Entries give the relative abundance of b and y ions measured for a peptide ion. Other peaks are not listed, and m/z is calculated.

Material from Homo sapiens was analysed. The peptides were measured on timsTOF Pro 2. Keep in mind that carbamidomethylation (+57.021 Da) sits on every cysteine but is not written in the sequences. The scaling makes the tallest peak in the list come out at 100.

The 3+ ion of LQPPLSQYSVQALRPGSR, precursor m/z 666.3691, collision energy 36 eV
242.15	100	b_2
416.23	65	y_4
492.29	56	y_9 2+
535.81	39	y_10 2+
572.33	51	y_5
617.34	43	y_11 2+
636.37	46	b_6
681.37	51	y_12 2+
724.88	59	y_13 2+
756.45	5	y_7
781.43	42	y_14 2+
791.44	33	b_14 2+
829.95	76	y_15 2+
878.48	92	y_16 2+
884.51	30	y_8
942.51	62	y_17 2+
983.57	32	y_9
1070.61	37	y_10
1233.67	20	y_11

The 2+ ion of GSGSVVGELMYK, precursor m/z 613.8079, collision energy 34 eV
310.18	32	y_2
388.18	24	b_5
441.22	10	y_3
487.25	28	b_6
554.30	19	y_4
683.34	9	y_5
740.36	100	y_6
839.43	77	y_7
938.50	16	y_8
1025.53	19	y_9
1080.50	39	b_11
1082.56	23	y_10

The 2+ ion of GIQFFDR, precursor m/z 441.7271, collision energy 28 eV
290.15	55	y_2
299.17	47	b_3
437.21	75	y_3
584.28	100	y_4
712.34	86	y_5
825.43	9	y_6

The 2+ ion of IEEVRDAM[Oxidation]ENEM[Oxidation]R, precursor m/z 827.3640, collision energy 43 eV
322.15	46	y_2
565.24	40	y_4
694.28	22	y_5
742.37	19	b_6
813.41	100	b_7
841.32	12	y_6
912.35	37	y_7
1089.49	26	b_9

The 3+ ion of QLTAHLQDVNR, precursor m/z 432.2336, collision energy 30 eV
289.16	21	y_2
343.20	21	b_3
372.70	42	y_6 2+
388.23	26	y_3
441.23	54	y_7 2+
476.75	36	y_8 2+
503.26	50	y_4
527.28	55	y_9 2+
551.29	52	b_5
583.82	44	y_10 2+
631.32	97	y_5
664.38	22	b_6
744.40	100	y_6
881.46	73	y_7
952.50	24	y_8

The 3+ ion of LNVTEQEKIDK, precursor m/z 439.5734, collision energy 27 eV
228.13	5	b_2
262.14	40	y_2
380.71	61	y_6 2+
428.25	5	b_4
445.23	51	y_7 2+
495.76	54	y_8 2+
503.32	20	y_4
545.29	83	y_9 2+
602.31	33	y_10 2+
632.36	53	y_5
760.42	67	y_6
889.46	33	y_7
990.51	100	y_8
1089.58	26	y_9

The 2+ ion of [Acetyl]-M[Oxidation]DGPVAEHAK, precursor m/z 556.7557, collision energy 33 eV
305.08	33	b_2
355.21	18	y_3
459.15	22	b_4
484.25	30	y_4
555.29	100	y_5
558.22	22	b_5
629.26	27	b_6
654.36	22	y_6
751.41	43	y_7
808.43	30	y_8
895.36	30	b_8
923.46	24	y_9

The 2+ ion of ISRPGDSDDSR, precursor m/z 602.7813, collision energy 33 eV
262.15	100	y_2
357.22	72	b_3
579.24	74	y_5
626.33	49	b_6
694.26	99	y_6
751.29	65	y_7
828.38	56	b_8
848.34	88	y_8
943.41	82	b_9

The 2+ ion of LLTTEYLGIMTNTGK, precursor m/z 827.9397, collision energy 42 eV
328.22	100	b_3
419.22	53	y_4
520.27	93	y_5
558.31	54	b_5
651.31	83	y_6
721.38	90	b_6
764.40	60	y_7
821.42	78	y_8
834.46	66	b_7
891.48	28	b_8
934.50	86	y_9
1004.57	67	b_9
1097.57	43	y_10
1226.61	24	y_11
1236.65	56	b_11
1327.66	39	y_12
1428.70	44	y_13